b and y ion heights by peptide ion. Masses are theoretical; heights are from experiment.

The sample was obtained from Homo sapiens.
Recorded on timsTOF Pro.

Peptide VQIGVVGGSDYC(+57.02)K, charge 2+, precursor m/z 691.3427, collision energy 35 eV
228.134 <100> b2
398.240 <67> b4
585.234 <52> y4
786.309 <77> y7
885.377 <45> y8
1041.467 <93> y10
1154.551 <64> y11

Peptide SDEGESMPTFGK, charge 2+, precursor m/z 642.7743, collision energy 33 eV
332.109 <92> b3
351.203 <82> y3
389.130 <71> b4
518.173 <38> b5
549.303 <100> y5
767.376 <38> y7
953.440 <62> y9

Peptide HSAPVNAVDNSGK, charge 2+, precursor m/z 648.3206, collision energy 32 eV
291.166 <78> y3
296.135 <70> b3
492.257 <67> b5
619.305 <92> y6
677.337 <74> b7
776.405 <78> b8
804.385 <51> y8
1000.506 <100> y10
1005.475 <68> b10
1071.543 <86> y11
1158.575 <40> y12